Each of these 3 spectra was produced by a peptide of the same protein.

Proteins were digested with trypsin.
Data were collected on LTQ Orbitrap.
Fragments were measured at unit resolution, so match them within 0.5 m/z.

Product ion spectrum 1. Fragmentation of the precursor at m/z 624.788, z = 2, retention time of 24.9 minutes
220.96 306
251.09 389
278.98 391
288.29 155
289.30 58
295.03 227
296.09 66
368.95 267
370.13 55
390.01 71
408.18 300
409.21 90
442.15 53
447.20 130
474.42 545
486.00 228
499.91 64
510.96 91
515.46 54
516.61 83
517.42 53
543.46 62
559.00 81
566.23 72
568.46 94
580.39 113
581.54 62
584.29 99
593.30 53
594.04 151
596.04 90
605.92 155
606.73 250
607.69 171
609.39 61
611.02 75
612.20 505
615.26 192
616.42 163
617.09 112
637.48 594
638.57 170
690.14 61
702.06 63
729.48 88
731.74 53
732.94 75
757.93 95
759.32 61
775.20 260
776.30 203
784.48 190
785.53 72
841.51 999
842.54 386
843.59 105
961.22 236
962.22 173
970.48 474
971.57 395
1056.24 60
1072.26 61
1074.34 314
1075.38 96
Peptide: DYEGFYWIR, 0.99
Identified fragments: a2 251.09; b2 278.98; y2 288.29; b3-18 390.01; b3 408.18; b3+i 409.21; b4-18 447.20; y3 474.42; y7^2 486.00; b5 612.20; y4 637.48; y4+i 638.57; b6 775.20; y5 784.48; y5+i 785.53; y6 841.51; y6+i 842.54; b7 961.22; b7+i 962.22; y7 970.48; b8 1074.34; b8+i 1075.38

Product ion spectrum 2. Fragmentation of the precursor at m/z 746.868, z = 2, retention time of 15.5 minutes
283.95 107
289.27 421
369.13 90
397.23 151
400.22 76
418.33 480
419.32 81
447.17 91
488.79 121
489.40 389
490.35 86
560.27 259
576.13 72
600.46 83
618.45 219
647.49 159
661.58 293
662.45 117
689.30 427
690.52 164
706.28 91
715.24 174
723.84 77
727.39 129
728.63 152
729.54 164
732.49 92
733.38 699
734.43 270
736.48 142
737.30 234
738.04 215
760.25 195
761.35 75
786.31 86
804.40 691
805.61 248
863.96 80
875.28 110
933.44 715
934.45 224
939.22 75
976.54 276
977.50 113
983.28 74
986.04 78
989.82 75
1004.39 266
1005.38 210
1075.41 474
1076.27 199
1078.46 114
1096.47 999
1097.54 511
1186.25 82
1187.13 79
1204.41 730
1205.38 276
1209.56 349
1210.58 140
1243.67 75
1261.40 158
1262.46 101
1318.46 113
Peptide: VAIIYEADEAEGGR, 0.99
Identified fragments: y3 289.27; b4 397.23; y4-18 400.22; y4 418.33; y4+i 419.32; y5 489.40; y5+i 490.35; b5 560.27; y6 618.45; b6 689.30; y7-18 715.24; y7 733.38; y7+i 734.43; prec-18^2 738.04; y8-18 786.31; y8 804.40; y9 933.44; y9+i 934.45; b9 1004.39; b9+i 1005.38; b10 1075.41; b10+i 1076.27; y10-18 1078.46; y10 1096.47; y10+i 1097.54; b11 1204.41; b11+i 1205.38; y11 1209.56; y11+i 1210.58; b12-18 1243.67; b13 1318.46

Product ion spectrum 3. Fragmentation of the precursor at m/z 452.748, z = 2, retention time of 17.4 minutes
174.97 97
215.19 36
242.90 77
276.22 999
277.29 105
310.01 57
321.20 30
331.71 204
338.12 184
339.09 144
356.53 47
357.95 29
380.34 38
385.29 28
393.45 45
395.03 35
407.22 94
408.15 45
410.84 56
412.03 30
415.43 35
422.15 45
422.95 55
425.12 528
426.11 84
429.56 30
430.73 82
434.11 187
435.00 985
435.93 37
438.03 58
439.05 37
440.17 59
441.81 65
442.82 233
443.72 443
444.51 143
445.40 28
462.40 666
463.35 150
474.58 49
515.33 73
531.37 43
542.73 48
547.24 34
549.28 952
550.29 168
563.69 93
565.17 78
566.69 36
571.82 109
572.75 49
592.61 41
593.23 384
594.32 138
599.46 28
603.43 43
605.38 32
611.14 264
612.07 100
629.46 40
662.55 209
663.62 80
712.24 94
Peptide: ELLSWTR, 0.98
Identified fragments: y1 174.97; a2 215.19; y2 276.22; y5^2 331.71; b3-18 338.12; prec-18^2 443.72; y3 462.40; y3+i 463.35; y4-18 531.37; y4 549.28; y4+i 550.29; b5 629.46; y5 662.55; y5+i 663.62

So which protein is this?
Acetyl-coenzyme A synthetase (LEL_05856, A0A162K0H8, Akanthomyces lecanii).

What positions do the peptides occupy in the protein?
ELLSWTR (58-64), VAIIYEADEAEGGR (105-118), DYEGFYWIR (516-524).

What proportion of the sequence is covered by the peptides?
A total of 30 of 663 residues (5%).